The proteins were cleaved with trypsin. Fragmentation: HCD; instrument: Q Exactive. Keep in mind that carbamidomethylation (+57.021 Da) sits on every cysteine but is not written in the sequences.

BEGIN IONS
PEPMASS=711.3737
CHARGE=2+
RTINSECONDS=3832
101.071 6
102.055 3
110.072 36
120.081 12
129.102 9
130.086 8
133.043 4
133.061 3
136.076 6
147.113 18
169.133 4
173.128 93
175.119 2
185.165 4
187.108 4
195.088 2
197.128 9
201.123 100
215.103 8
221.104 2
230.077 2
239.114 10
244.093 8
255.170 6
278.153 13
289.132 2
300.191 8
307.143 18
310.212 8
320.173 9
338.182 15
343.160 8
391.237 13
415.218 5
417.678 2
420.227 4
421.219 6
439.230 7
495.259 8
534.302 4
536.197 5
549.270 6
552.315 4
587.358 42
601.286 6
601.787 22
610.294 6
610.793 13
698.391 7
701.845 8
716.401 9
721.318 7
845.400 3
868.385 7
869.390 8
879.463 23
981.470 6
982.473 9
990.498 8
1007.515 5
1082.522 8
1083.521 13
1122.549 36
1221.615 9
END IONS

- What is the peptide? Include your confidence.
    SLVDQYEPVIMK: 99%

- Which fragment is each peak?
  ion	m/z
b_2	201.123
a_2	173.128
y_5	587.358
y_9	1122.549
y_7	879.463
y_1	147.113
y_3	391.237
y_2	278.153
y_6	716.401
y_10	1221.615
y_1-H2O	129.102
internal PV	197.128
internal DQ	244.093
b_3	300.191
y_1-NH3	130.086
y_8-H2O^2+	495.259
internal PVI	310.212
internal VD	215.103
y_8-NH3	990.498
internal VDQ	343.160
y_6-H2O	698.391
imm. Y	136.076
imm. Q	101.071
y_8	1007.515
b_4	415.218
internal DQYE	536.197
internal PV-CO	169.133
internal VD-CO	187.108
imm. E	102.055
Probable co-eluting peptide: SLHTLFGDELCK (2+, m/z 710.35): y_2 307.143, b_3 338.182, y_3 420.227, b_4 439.230, y_4 549.270, b_5 552.315, y_6 721.318, y_7 868.385, y_8 981.470, y_9 1082.522